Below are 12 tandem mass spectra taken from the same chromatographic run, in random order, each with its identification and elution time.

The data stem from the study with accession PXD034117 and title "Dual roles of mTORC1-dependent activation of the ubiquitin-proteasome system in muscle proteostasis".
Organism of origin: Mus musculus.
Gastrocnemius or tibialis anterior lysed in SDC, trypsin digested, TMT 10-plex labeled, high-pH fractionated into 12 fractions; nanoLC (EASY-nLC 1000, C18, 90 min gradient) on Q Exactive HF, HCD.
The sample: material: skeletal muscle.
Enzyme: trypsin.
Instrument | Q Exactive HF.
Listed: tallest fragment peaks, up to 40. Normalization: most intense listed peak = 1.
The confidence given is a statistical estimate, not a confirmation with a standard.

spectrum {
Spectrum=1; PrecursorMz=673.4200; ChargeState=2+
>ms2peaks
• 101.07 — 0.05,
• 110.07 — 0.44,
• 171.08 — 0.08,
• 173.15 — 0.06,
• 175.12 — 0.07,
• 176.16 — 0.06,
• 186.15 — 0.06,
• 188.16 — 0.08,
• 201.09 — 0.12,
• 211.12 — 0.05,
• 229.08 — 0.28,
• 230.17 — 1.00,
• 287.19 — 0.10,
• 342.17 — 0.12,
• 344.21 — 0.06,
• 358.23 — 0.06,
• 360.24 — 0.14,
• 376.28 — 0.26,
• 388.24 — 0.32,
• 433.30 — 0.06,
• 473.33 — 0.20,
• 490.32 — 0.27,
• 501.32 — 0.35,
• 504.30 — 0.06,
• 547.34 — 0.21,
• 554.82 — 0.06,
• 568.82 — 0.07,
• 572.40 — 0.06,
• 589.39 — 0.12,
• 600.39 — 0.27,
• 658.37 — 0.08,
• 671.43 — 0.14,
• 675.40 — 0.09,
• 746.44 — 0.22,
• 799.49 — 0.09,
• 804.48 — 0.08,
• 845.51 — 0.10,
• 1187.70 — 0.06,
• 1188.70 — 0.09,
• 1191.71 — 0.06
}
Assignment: [TMT6plex]-GTIVAQGGGK[TMT6plex] [confident, 99%]
Fragment annotation:
y1 +K[TMT6plex] 376.28
y2 +G 433.30
y3 +G 490.32
y4 +G 547.34
y5 +Q 675.40
y6 +A 746.44
y7 +V 845.51
b1 +[TMT6plex]-G 287.19
b2 +T 388.24
b3 +I 501.32
b4 +V 600.39
b5 +A 671.43
b6 +Q 799.49
y5-NH3 658.37
a2 360.24
a3 473.33
a4 572.40
imm Q 101.07
tag ion 230.17
tR = 29.1 min

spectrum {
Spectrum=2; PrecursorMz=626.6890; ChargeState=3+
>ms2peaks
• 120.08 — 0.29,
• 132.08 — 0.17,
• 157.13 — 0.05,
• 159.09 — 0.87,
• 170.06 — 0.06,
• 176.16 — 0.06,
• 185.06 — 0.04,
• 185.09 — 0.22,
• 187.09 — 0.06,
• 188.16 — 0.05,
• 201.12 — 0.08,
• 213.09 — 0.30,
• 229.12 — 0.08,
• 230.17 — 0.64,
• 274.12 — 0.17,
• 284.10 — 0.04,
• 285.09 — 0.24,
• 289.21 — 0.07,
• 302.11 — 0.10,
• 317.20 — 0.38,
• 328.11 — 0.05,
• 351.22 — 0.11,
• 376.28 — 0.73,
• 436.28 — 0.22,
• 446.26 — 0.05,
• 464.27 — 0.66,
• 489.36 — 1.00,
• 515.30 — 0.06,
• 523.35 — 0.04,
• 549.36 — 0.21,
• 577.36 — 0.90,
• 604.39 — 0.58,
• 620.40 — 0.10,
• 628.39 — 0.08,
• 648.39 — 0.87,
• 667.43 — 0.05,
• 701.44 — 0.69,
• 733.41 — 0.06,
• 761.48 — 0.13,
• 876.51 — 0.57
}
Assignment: [TMT6plex]-SFLALDWDPDLK[TMT6plex] [confident, 99%]
Fragment annotation:
y1 +K[TMT6plex] 376.28
y2 +L 489.36
y3 +D 604.39
y4 +P 701.44
y4++ 351.22
b1 +[TMT6plex]-S 317.20
b2 +F 464.27
b3 +L 577.36
b4 +A 648.39
b5 +L 761.48
b6 +D 876.51
b2-H2O 446.26
a1 289.21
a2 436.28
a3 549.36
a4 620.40
DP-CO internal 185.09
LD-CO internal 201.12
DP internal 213.09
LD internal 229.12
DW-CO internal 274.12
DW internal 302.11
DPD internal 328.11
imm F 120.08
imm W 159.09
tag ion 230.17
tR = 88.1 min

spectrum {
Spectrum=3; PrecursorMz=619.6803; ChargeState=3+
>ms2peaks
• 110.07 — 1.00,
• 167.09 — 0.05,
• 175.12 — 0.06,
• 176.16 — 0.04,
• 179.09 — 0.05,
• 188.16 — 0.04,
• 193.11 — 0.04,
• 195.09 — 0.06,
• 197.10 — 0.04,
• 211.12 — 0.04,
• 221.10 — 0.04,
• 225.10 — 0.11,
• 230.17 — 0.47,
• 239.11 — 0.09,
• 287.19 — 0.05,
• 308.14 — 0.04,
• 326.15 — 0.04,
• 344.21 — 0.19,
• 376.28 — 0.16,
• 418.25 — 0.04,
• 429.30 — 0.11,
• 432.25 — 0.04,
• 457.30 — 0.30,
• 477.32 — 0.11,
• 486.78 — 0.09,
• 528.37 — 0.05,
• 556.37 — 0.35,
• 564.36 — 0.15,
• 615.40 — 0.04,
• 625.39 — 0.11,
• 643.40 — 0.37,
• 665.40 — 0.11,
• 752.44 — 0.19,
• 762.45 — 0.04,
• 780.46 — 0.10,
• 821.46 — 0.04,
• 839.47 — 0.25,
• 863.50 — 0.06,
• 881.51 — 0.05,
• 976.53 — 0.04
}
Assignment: [TMT6plex]-NLVSHTHSSTSTK[TMT6plex] [confident, 99%]
Fragment annotation:
y1 +K[TMT6plex] 376.28
y2 +T 477.32
y3 +S 564.36
y4 +T 665.40
y5 +S 752.44
y6 +S 839.47
y7 +H 976.53
b1 +[TMT6plex]-N 344.21
b2 +L 457.30
b3 +V 556.37
b4 +S 643.40
b5 +H 780.46
b6 +T 881.51
y6-H2O 821.46
b4-H2O 625.39
b5-H2O 762.45
b6-H2O 863.50
b6-H2O++ 432.25
a2 429.30
a3 528.37
a4 615.40
SH-CO internal 197.10
HT-CO internal 211.12
HT-H2O internal 221.10
SH internal 225.10
HT internal 239.11
SHT-H2O internal 308.14
SHT internal 326.15
imm H 110.07
tag ion 230.17
tR = 19.9 min

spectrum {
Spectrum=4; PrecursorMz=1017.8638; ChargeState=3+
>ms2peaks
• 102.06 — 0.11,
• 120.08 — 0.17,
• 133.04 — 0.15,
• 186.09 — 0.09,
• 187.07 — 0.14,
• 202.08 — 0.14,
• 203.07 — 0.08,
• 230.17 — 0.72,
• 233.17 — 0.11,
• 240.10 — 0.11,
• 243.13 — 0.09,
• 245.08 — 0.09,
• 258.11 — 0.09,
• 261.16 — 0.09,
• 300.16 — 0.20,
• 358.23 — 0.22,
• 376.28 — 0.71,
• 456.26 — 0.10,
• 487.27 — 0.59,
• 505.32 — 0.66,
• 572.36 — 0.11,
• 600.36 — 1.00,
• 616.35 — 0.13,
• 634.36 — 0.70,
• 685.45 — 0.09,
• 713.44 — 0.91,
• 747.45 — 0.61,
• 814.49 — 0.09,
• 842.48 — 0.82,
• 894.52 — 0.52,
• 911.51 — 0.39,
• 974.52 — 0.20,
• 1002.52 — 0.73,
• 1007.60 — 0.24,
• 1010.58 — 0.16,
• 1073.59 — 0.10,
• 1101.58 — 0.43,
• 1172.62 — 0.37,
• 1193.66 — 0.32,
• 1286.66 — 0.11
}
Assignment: [TMT6plex]-QELIEC[Carbamidomethyl]VANSDEQLGELFLEEK[TMT6plex] [confident, 99%]
Fragment annotation:
y1 +K[TMT6plex] 376.28
y2 +E 505.32
y3 +E 634.36
y4 +L 747.45
y5 +F 894.52
y6 +L 1007.60
y8 +GE 1193.66
b1 +[TMT6plex]-Q 358.23
b2 +E 487.27
b3 +L 600.36
b4 +I 713.44
b5 +E 842.48
b6 +C[Carbamidomethyl] 1002.52
b7 +V 1101.58
b8 +A 1172.62
b9 +N 1286.66
y3-H2O 616.35
a3 572.36
a4 685.45
a5 814.49
a6 974.52
a7 1073.59
AN internal 186.09
GE internal 187.07
NS internal 202.08
SD internal 203.07
LF-CO internal 233.17
EQ-H2O internal 240.10
EL internal 243.13
DE internal 245.08
EQ internal 258.11
LF internal 261.16
LGE internal 300.16
imm E 102.06
imm F 120.08
imm C(cam) 133.04
tag ion 230.17
tR = 91.4 min

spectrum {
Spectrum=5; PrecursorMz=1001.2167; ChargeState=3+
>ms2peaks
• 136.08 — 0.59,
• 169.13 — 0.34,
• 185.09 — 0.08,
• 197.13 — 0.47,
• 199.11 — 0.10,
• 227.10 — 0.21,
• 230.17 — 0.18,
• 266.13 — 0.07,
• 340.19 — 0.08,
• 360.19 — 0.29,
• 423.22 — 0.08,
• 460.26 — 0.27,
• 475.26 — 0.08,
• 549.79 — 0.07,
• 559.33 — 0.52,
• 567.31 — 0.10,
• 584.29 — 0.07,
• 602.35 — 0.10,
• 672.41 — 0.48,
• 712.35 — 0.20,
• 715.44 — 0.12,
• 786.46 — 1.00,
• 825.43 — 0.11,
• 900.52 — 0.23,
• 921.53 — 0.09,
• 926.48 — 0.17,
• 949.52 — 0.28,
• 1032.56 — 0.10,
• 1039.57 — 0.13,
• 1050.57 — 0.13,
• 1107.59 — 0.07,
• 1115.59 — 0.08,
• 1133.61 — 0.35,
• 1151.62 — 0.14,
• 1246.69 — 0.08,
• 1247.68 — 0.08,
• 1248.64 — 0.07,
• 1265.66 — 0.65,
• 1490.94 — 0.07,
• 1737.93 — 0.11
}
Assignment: [TMT6plex]-TEVLNYTTIPVYLPEITIGAHQGSR [confident, 99%]
Fragment annotation:
y5 584.29
y7 +GA 712.35
y8 +I 825.43
y9 +T 926.48
y10 +I 1039.57
y12 +PE 1265.66
y16 1737.93
b2 +[TMT6plex]-TE 460.26
b3 +V 559.33
b4 +L 672.41
b5 +N 786.46
b6 +Y 949.52
b7 +T 1050.57
b8 +T 1151.62
y12-NH3 1248.64
b7-H2O 1032.56
b8-H2O 1133.61
b9-H2O 1246.69
b9-NH3 1247.68
a6 921.53
PV-CO internal 169.13
PV internal 197.13
PE-CO internal 199.11
PE internal 227.10
HQ internal 266.13
LPE internal 340.19
PVY internal 360.19
imm Y 136.08
tag ion 230.17
tR = 86.9 min

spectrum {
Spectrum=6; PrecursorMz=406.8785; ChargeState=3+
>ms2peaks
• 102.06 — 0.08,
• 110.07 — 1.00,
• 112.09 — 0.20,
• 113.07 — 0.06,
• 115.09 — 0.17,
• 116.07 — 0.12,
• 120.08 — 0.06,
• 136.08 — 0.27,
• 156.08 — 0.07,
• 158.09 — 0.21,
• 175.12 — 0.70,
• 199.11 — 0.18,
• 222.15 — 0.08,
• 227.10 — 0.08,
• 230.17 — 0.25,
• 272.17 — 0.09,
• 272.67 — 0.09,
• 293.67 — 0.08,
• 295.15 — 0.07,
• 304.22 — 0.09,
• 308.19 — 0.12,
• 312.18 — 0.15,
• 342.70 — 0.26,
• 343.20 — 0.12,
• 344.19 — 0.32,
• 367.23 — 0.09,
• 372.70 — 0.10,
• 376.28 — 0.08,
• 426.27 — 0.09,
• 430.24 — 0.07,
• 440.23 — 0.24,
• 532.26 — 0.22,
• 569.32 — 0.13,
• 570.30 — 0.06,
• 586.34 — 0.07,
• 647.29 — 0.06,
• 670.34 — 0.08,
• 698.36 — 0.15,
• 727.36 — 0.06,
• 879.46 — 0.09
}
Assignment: [TMT6plex]-GREDGYHR [confident, 99%]
Fragment annotation:
y1 +R 175.12
y2 +H 312.18
y4 +GY 532.26
y5 +D 647.29
b2++ +[TMT6plex]-GR 222.15
b4++ +ED 344.19
b5++ +G 372.70
y1-NH3 158.09
y2-NH3 295.15
b2-NH3 426.27
b4-NH3 670.34
b5-NH3 727.36
imm E 102.06
imm H 110.07
imm R-NH3 112.09
imm Y 136.08
tag ion 230.17
tR = 11.4 min

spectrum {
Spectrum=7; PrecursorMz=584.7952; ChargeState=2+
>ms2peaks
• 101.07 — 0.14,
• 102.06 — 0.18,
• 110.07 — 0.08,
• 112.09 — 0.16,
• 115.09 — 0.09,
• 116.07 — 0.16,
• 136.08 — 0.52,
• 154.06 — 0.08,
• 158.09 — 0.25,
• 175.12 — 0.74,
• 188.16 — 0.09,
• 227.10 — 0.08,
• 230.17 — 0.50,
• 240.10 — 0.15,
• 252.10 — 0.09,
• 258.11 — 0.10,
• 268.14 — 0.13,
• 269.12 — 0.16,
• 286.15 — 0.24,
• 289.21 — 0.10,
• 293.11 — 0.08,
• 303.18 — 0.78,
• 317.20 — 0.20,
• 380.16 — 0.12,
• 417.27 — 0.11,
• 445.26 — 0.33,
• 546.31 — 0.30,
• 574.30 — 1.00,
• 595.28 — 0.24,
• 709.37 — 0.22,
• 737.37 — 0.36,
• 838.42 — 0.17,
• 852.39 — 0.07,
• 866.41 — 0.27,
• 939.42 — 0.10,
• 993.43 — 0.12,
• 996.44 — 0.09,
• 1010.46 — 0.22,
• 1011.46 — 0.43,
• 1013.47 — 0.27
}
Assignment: [TMT6plex]-SQEYEQR [confident, 99%]
Fragment annotation:
y1 +R 175.12
y2 +Q 303.18
y4 +YE 595.28
y6 +QE 852.39
b1 +[TMT6plex]-S 317.20
b2 +Q 445.26
b3 +E 574.30
b4 +Y 737.37
b5 +E 866.41
y1-NH3 158.09
y2-NH3 286.15
a1 289.21
a2 417.27
a3 546.31
a4 709.37
a5 838.42
QE-H2O internal 240.10
QE internal 258.11
EY internal 293.11
imm Q 101.07
imm E 102.06
imm R-NH3 112.09
imm Y 136.08
tag ion 230.17
tR = 15.6 min

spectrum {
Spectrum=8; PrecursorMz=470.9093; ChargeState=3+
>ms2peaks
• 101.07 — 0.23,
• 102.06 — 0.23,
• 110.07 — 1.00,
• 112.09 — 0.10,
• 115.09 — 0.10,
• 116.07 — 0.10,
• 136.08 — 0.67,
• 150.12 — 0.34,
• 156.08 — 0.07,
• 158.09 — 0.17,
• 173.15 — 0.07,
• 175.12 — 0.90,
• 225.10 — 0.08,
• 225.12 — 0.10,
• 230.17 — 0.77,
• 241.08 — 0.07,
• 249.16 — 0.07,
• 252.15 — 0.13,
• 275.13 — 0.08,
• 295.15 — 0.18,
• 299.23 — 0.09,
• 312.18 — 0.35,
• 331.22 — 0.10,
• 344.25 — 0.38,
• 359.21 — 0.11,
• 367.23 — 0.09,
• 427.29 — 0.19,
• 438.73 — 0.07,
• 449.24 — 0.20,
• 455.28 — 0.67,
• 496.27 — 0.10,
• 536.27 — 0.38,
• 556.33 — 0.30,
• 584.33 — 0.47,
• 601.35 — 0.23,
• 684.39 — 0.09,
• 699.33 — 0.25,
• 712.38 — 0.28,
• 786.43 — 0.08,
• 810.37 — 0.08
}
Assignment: [TMT6plex]-PQEQYSHHR [confident, 99%]
Fragment annotation:
y1 +R 175.12
y2 +H 312.18
y3 +H 449.24
y3++ 225.12
y4 +S 536.27
y5 +Y 699.33
b2 +[TMT6plex]-PQ 455.28
b3 +E 584.33
b4 +Q 712.38
y1-NH3 158.09
y2-NH3 295.15
y6-NH3 810.37
a1 299.23
a2 427.29
a3 556.33
a4 684.39
SH internal 225.10
HH internal 275.13
imm Q 101.07
imm E 102.06
imm H 110.07
imm R-NH3 112.09
imm Y 136.08
tag ion 230.17
tR = 14.1 min

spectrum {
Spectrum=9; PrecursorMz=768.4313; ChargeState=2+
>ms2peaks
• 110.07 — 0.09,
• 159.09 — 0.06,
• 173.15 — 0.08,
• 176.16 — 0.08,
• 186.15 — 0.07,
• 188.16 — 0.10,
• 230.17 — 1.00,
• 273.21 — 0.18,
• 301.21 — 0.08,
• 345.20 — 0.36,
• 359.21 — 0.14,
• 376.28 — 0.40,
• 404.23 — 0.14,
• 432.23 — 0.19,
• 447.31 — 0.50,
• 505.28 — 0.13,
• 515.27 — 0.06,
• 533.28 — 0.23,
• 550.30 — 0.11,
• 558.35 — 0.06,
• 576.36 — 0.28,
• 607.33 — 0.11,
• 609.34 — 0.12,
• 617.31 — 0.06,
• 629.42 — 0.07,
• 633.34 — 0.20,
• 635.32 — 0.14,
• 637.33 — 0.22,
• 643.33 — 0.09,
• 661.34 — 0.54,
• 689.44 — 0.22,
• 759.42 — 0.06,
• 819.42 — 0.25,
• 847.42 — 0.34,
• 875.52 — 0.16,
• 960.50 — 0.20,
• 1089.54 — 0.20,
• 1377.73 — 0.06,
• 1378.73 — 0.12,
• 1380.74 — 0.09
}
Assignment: [TMT6plex]-DSTQWLEAK[TMT6plex] [confident, 99%]
Fragment annotation:
y1 +K[TMT6plex] 376.28
y2 +A 447.31
y3 +E 576.36
y4 +L 689.44
y5 +W 875.52
b1 +[TMT6plex]-D 345.20
b2 +S 432.23
b3 +T 533.28
b4 +Q 661.34
b5 +W 847.42
b6 +L 960.50
b7 +E 1089.54
y3-H2O 558.35
b3-H2O 515.27
b4-H2O 643.33
a2 404.23
a3 505.28
a4 633.34
a5 819.42
imm W 159.09
tag ion 230.17
tR = 54.7 min

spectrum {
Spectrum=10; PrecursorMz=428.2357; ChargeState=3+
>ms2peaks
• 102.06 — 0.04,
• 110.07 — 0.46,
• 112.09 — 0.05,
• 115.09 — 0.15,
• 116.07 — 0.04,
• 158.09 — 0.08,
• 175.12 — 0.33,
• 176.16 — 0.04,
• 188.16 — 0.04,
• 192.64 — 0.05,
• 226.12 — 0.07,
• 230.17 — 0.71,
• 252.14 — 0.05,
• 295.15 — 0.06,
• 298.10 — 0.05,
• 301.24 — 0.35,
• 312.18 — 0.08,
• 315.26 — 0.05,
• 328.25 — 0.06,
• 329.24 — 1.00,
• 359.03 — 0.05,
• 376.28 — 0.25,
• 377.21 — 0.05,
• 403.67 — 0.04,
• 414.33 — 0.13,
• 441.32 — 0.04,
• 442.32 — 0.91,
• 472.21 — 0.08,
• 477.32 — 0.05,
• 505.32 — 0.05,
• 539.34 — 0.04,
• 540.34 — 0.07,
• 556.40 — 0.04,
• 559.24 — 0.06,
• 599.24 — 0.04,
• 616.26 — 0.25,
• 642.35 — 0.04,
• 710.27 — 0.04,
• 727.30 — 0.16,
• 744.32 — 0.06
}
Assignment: [TMT6plex]-VIPQGSC[Carbamidomethyl]HR [confident, 99%]
Fragment annotation:
y1 +R 175.12
y2 +H 312.18
y3 +C[Carbamidomethyl] 472.21
y4 +S 559.24
y5 +G 616.26
y6 +Q 744.32
b1 +[TMT6plex]-V 329.24
b2 +I 442.32
y1-NH3 158.09
y2-NH3 295.15
y5-NH3 599.24
y6-NH3 727.30
a1 301.24
a2 414.33
PQ internal 226.12
C[Carbamidomethyl]H internal 298.10
imm H 110.07
imm R-NH3 112.09
tag ion 230.17
tR = 24.6 min

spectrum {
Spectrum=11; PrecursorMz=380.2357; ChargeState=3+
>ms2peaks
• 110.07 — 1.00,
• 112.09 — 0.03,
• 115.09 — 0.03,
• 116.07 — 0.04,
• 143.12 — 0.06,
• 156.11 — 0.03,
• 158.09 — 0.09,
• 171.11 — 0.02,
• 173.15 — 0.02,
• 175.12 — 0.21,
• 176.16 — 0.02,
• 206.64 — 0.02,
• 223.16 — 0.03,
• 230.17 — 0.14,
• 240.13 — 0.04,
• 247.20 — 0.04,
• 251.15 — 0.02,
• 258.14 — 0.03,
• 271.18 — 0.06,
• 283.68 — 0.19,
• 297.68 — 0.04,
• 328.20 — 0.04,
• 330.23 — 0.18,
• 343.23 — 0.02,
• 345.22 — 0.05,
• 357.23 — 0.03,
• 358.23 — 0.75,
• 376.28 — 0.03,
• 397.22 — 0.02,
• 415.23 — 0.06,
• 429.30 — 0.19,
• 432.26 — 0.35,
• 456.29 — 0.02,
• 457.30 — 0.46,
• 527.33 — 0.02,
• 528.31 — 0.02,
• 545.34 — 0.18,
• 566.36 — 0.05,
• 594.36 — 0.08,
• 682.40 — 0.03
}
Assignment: [TMT6plex]-QVHISGIR [confident, 99%]
Fragment annotation:
y1 +R 175.12
y3 +GI 345.22
y4 +S 432.26
y5 +I 545.34
y6 +H 682.40
b1 +[TMT6plex]-Q 358.23
b2 +V 457.30
b3 +H 594.36
b3++ 297.68
y1-NH3 158.09
y2-NH3 271.18
y3-NH3 328.20
y4-NH3 415.23
y5-H2O 527.33
y5-NH3 528.31
a1 330.23
a2 429.30
a3 566.36
GI-CO internal 143.12
GI internal 171.11
HI-CO internal 223.16
ISG-H2O internal 240.13
HI internal 251.15
ISG internal 258.14
imm H 110.07
imm R-NH3 112.09
tag ion 230.17
tR = 27.7 min

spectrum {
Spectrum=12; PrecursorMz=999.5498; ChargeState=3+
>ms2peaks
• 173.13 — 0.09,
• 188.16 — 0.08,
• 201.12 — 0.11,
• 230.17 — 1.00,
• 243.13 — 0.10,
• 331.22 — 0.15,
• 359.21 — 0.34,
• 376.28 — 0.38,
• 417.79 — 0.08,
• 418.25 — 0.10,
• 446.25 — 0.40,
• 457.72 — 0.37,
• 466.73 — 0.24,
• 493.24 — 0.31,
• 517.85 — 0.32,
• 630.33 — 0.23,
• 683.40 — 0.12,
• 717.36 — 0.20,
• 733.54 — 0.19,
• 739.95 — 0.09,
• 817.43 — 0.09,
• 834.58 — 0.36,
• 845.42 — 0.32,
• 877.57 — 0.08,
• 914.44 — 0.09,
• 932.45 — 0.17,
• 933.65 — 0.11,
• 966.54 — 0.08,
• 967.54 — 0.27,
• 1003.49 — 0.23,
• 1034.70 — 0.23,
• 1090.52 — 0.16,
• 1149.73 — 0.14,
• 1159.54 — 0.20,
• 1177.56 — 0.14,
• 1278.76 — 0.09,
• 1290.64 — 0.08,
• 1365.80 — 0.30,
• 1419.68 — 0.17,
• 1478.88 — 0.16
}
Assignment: [TMT6plex]-ESPSSQSASSLEVLSEDTVTK[TMT6plex]K[TMT6plex] [confident, 99%]
Fragment annotation:
y1 +K[TMT6plex] 376.28
y2 +K[TMT6plex] 733.54
y3 +T 834.58
y3++ 417.79
y4 +V 933.65
y5 +T 1034.70
y5++ 517.85
y6 +D 1149.73
y7 +E 1278.76
y8 +S 1365.80
y8++ 683.40
y9 +L 1478.88
y9++ 739.95
b1 +[TMT6plex]-E 359.21
b2 +S 446.25
b4 +PS 630.33
b5 +S 717.36
b6 +Q 845.42
b7 +S 932.45
b8 +A 1003.49
b9 +S 1090.52
b10 +S 1177.56
b11 +L 1290.64
b12 +E 1419.68
b7-H2O 914.44
b10-H2O 1159.54
a1 331.22
a2 418.25
a6 817.43
SL-CO internal 173.13
SL internal 201.12
LE internal 243.13
tag ion 230.17
tR = 57.8 min